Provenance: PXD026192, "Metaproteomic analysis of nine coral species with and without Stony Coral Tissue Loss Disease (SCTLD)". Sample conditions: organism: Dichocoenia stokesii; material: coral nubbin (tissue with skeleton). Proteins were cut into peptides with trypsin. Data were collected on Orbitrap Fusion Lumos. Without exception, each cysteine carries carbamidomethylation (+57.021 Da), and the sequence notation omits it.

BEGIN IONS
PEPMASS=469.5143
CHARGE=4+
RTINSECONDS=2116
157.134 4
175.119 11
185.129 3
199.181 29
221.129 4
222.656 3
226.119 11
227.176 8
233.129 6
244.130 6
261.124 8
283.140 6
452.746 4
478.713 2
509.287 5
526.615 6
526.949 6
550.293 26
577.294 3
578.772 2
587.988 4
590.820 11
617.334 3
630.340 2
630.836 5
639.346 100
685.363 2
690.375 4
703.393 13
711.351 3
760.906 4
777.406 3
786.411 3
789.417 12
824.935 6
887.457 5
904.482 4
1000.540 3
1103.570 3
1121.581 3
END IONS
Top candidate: ILAGDKPYITTEELRR [secure]
Chemical formula: C83H139N23O26
Precursor mass error: +1.0 ppm
Backbone bonds with an ion: 11 of 15
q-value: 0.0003
Observed mass: 1874.028 Da
Residues whose order the peaks leave open: T10-E13, L14-R15
Assignments: y1 175.119; y3++ 222.656; y7 904.482; y7++ 452.746; y8++ 509.287; y9++ 590.820; y10++ 639.346; y11++ 703.393; y12++ 760.906; y13++ 789.417; y13+++ 526.615; y14++ 824.935; y14+++ 550.293; y15+++ 587.988; b2 227.176; y5-NH3 685.363; y6-NH3 786.411; y7-NH3 887.457; y8-NH3 1000.540; y10-H2O++ 630.340; y10-NH3++ 630.836; a2 199.181; internal LA-CO 157.134; internal LA 185.129; internal PY-CO 233.129; internal DK 244.130; internal PY 261.124; y13+++ iso1 526.949